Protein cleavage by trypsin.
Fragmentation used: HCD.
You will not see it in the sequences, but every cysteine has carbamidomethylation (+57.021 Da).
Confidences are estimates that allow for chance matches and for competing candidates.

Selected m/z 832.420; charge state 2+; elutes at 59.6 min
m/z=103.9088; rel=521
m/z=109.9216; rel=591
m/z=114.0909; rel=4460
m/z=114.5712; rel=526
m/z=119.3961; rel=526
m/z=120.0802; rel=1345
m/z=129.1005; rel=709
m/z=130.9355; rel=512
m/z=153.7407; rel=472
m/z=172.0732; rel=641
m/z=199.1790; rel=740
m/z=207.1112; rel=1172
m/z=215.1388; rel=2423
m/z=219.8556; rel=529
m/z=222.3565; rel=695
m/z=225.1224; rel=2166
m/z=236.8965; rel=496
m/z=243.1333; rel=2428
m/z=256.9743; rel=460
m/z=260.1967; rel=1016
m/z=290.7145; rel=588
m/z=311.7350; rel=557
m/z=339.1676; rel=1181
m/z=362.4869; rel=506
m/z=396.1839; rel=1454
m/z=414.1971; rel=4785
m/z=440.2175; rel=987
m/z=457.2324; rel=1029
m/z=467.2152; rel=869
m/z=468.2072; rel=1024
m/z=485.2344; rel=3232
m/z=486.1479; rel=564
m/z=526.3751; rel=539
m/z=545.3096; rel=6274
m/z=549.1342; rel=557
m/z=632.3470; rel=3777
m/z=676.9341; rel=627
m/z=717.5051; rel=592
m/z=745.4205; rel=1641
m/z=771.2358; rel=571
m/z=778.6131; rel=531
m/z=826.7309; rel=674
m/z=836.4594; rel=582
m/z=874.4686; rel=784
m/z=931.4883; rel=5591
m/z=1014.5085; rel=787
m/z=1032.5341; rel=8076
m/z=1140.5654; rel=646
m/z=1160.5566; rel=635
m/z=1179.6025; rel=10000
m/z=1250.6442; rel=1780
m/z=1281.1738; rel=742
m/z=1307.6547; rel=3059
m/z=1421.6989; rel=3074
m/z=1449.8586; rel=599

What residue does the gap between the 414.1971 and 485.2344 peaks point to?
Between the peaks lies a gap of 71.0373, matching alanine (A), for which the residue mass is 71.0371.

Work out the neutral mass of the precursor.
1662.825 Da, i.e. (m/z − 1.00728) × 2.

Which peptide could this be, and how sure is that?
1) [+42.0106]-VTNGAFTGEISPGMIK, probability 0.99

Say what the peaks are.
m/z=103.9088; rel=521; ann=?
m/z=109.9216; rel=591; ann=?
m/z=114.0909; rel=4460; ann=a1
m/z=114.5712; rel=526; ann=?
m/z=119.3961; rel=526; ann=?
m/z=120.0802; rel=1345; ann=immonium F
m/z=129.1005; rel=709; ann=y1-H2O
m/z=130.9355; rel=512; ann=?
m/z=153.7407; rel=472; ann=?
m/z=172.0732; rel=641; ann=?
m/z=199.1790; rel=740; ann=?
m/z=207.1112; rel=1172; ann=?
m/z=215.1388; rel=2423; ann=a2
m/z=219.8556; rel=529; ann=?
m/z=222.3565; rel=695; ann=?
m/z=225.1224; rel=2166; ann=b2-H2O
m/z=236.8965; rel=496; ann=?
m/z=243.1333; rel=2428; ann=b2
m/z=256.9743; rel=460; ann=?
m/z=260.1967; rel=1016; ann=y2
m/z=290.7145; rel=588; ann=?
m/z=311.7350; rel=557; ann=?
m/z=339.1676; rel=1181; ann=b3-H2O
m/z=362.4869; rel=506; ann=?
m/z=396.1839; rel=1454; ann=b4-H2O
m/z=414.1971; rel=4785; ann=b4
m/z=440.2175; rel=987; ann=?
m/z=457.2324; rel=1029; ann=?
m/z=467.2152; rel=869; ann=?
m/z=468.2072; rel=1024; ann=b5-NH3
m/z=485.2344; rel=3232; ann=b5
m/z=486.1479; rel=564; ann=?
m/z=526.3751; rel=539; ann=?
m/z=545.3096; rel=6274; ann=y5
m/z=549.1342; rel=557; ann=?
m/z=632.3470; rel=3777; ann=y6
m/z=676.9341; rel=627; ann=?
m/z=717.5051; rel=592; ann=?
m/z=745.4205; rel=1641; ann=y7
m/z=771.2358; rel=571; ann=?
m/z=778.6131; rel=531; ann=?
m/z=826.7309; rel=674; ann=?
m/z=836.4594; rel=582; ann=?
m/z=874.4686; rel=784; ann=y8
m/z=931.4883; rel=5591; ann=y9
m/z=1014.5085; rel=787; ann=?
m/z=1032.5341; rel=8076; ann=y10
m/z=1140.5654; rel=646; ann=?
m/z=1160.5566; rel=635; ann=?
m/z=1179.6025; rel=10000; ann=y11
m/z=1250.6442; rel=1780; ann=y12
m/z=1281.1738; rel=742; ann=?
m/z=1307.6547; rel=3059; ann=y13
m/z=1421.6989; rel=3074; ann=y14
m/z=1449.8586; rel=599; ann=?

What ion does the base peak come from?
Peak m/z 1179.6025 -> y11: the last 11 residues (FTGEISPGMIK), charge 1+.

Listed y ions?
y2, y5, y6, y7, y8, y9, y10, y11, y12, y13 and y14.

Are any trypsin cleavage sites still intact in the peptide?
It has none.